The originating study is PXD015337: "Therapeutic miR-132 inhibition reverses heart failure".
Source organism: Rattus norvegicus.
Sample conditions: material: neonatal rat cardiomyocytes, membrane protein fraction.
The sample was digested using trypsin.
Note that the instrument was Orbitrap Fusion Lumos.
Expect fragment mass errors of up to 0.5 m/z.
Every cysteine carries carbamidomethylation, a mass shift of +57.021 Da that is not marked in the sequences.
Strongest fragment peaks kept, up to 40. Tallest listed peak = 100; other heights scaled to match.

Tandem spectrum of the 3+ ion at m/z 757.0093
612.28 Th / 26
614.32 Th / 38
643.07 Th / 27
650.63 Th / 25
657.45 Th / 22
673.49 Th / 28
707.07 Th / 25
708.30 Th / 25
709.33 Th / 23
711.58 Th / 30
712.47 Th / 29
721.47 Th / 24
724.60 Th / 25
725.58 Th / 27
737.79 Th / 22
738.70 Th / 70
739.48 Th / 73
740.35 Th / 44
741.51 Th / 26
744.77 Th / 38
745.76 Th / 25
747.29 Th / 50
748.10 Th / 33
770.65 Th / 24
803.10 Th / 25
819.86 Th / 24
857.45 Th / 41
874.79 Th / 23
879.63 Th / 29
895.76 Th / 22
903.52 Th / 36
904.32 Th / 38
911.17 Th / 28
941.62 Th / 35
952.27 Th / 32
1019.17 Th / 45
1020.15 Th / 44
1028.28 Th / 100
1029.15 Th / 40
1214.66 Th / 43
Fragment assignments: y8 (857.45) | b6 (614.32) | b14^2 (707.07) | b20^2 (1028.28) | b18-18^2 (911.17) | b20-18^2 (1019.17)
Assignment: ETQSPAPLQNSSGDPAEEESPV
Assignment confidence: uncertain